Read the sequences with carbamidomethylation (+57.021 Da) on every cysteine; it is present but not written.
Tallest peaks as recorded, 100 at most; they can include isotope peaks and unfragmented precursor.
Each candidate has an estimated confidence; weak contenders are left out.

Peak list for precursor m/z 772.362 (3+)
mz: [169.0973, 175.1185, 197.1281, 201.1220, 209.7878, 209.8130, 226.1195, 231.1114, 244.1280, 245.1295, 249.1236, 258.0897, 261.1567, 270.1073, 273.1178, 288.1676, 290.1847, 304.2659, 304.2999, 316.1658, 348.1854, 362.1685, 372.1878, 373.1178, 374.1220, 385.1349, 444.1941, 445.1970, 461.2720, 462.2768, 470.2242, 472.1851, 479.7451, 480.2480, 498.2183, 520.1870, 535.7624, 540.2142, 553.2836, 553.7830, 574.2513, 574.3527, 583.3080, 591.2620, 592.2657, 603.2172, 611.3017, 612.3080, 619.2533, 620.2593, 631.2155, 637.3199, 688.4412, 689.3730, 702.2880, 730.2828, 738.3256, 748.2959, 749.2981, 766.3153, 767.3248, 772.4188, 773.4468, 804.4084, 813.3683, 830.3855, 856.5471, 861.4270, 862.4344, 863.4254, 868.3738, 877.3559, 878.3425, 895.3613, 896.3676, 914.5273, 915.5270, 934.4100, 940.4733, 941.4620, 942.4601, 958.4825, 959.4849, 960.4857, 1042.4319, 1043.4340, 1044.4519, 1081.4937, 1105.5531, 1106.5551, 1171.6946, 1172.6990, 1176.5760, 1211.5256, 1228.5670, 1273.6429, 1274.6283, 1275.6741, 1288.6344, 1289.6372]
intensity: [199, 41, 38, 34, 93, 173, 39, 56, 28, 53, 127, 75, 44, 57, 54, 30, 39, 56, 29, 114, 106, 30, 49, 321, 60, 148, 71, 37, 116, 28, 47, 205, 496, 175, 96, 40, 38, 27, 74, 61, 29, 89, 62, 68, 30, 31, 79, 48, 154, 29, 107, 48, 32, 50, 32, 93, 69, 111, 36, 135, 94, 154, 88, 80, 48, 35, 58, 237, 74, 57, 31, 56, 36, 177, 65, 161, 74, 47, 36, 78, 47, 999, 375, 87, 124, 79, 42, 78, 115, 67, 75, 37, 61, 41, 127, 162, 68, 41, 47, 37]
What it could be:
1. EFPCDVFFPAFPGDDILSNK | 99%
Modified residues: only the fixed ones
Chemical formula: C108H151N23O32S
Intensity explained: 69%
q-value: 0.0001
Precursor neutral mass: 2314.064 Da
Ions assigned:
958.4825 → y9
479.7451 → y9 2+
959.4849 → y9 iso1
373.1178 → int PCD
861.4270 → y8
472.1851 → int PCDV
169.0973 → int PA
895.3613 → b7
480.2480 → y9 2+ iso1
1273.6429 → y12
619.2533 → int PCDVF
385.1349 → int PGDD
249.1236 → a2
1042.4319 → b8
461.2720 → y4
1105.5531 → y10
316.1658 → int FPA
748.2959 → b6
631.2155 → b5-H2O
348.1854 → y3
498.2183 → int PGDDI
730.2828 → b6-H2O
574.3527 → y5
960.4857 → y9 iso2
804.4084 → y7
611.3017 → int PGDDIL
1043.4340 → b8 iso1
941.4620 → y9-NH3
258.0897 → int PC
862.4344 → y8 iso1
553.2836 → y10 2+
1106.5551 → y10 iso1
896.3676 → b7 iso1
1176.5760 → y11
553.7830 → y10 2+ iso1
374.1220 → int PCD iso1
270.1073 → int PGD
877.3559 → b7-H2O
245.1295 → int FP
689.3730 → y6
612.3080 → int PGDDIL iso1
637.3199 → y12 2+
942.4601 → y9-NH3 iso1
261.1567 → y2
520.1870 → int FPCD
749.2981 → b6 iso1
940.4733 → y9-H2O
201.1220 → int LS
362.1685 → int DVF
620.2593 → int PCDVF iso1
244.1280 → y2-NH3
462.2768 → y4 iso1

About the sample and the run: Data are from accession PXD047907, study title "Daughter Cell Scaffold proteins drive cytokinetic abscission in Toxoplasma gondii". Source species: Toxoplasma gondii GT1. Recorded for this sample: material: tachyzoites. The proteins underwent trypsin digestion. For these measurements the instrument was Q Exactive.